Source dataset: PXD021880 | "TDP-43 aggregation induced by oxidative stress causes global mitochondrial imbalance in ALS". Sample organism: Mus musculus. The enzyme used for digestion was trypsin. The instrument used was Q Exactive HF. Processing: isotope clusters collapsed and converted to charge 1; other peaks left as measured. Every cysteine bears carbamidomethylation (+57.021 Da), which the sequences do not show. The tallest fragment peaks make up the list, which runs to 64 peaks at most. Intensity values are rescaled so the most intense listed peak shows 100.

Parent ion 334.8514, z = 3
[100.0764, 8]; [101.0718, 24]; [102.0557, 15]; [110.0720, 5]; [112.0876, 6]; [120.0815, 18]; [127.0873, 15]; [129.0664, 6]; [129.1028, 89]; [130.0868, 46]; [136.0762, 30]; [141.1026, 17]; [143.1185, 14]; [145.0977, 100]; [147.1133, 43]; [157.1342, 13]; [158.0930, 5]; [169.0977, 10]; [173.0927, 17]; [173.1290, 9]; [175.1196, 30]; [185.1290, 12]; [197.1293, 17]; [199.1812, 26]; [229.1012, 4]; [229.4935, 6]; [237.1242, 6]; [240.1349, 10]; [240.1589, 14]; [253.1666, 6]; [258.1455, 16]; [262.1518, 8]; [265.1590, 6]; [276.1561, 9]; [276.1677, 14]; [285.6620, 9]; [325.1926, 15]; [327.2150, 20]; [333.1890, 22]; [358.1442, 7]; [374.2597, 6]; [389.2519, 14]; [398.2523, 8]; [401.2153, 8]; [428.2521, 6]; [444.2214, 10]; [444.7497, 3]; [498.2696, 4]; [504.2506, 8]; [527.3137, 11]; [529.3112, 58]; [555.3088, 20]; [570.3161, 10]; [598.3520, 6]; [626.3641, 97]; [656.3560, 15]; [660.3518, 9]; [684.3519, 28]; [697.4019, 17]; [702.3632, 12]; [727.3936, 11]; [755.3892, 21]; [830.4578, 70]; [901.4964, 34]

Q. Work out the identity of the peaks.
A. {"a2": 145.0977, "y1-H2O": 129.1028, "y7": 830.4578, "y1-NH3": 130.0868, "y1": 147.1133, "y8": 901.4964, "GLR internal": 327.2150, "b2": 173.0927, "y2-H2O": 258.1455, "immonium E": 102.0557, "b7": 727.3936, "y2": 276.1561, "y5": 660.3518, "AGLR internal": 398.2523, "y4": 504.2506, "PME internal": 358.1442, "immonium R-NH3": 112.0876}

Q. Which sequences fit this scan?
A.
* TAGLRPMEK	0.99

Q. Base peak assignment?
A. Identity of m/z 145.0977: a2 - the first 2 residues (TA), charge 1+, minus CO.

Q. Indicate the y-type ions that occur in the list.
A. y1, y2, y4, y5, y7 and y8.

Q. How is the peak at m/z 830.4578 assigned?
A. At m/z 830.4578 the ion is y7, which denotes the last 7 residues (GLRPMEK), charge 1+.